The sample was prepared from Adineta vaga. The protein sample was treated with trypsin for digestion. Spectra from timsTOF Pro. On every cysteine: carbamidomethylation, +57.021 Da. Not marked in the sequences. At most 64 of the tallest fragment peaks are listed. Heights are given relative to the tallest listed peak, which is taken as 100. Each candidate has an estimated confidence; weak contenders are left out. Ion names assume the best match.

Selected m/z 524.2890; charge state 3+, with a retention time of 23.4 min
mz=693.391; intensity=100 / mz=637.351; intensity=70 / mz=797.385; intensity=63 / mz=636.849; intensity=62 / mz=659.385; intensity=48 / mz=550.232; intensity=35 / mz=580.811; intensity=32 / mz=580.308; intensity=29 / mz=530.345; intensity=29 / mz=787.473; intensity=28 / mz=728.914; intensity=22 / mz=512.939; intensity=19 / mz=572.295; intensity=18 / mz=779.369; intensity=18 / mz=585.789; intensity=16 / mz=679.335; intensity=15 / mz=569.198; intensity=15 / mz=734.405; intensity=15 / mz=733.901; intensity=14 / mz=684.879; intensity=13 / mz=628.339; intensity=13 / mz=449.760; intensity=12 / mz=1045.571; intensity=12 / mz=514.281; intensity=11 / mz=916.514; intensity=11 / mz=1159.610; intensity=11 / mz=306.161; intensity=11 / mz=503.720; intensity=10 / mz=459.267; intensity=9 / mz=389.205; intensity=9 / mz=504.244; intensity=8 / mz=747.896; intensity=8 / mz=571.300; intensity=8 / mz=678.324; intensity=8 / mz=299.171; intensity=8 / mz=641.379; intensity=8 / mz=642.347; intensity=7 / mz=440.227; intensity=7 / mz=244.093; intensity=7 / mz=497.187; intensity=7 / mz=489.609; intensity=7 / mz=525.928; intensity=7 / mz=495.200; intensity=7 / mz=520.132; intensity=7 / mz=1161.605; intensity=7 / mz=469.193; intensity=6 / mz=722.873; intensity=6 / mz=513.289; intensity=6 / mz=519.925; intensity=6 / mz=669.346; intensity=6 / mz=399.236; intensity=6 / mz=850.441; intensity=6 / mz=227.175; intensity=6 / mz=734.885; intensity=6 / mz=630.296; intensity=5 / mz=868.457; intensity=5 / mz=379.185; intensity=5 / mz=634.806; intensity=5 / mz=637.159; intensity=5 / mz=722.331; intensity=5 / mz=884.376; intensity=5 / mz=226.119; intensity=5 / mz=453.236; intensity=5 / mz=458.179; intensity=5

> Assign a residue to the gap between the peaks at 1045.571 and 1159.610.
Peak-to-peak difference 114.039; matches asparagine (N), residue mass 114.043.

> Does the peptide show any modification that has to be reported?
No modification to report.

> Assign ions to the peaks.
[(530.35, "y4"), (659.39, "y5"), (787.47, "y6"), (916.51, "y7"), (1045.57, "y8"), (1159.61, "y9"), (580.31, "y9++"), (636.85, "y10++"), (693.39, "y11++"), (728.91, "y12++"), (299.17, "b3"), (641.38, "y5-H2O"), (642.35, "y5-NH3"), (449.76, "y7-H2O++"), (514.28, "y8-H2O++"), (571.30, "y9-H2O++"), (628.34, "y10-NH3++"), (684.88, "y11-NH3++"), (227.18, "int(LL)"), (244.09, "int(NE)"), (580.81, "y9++ isotope"), (637.35, "y10++ isotope")]

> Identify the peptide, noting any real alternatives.
NALLNEEKELNKR
Probability correct: 99%
Lower-ranked matches: n/a

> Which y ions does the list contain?
y4, y5, y6, y7, y8, y9, y10, y11 and y12.

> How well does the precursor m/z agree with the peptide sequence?
m/z calculated: 524.2898. Resulting error: -1.5 ppm.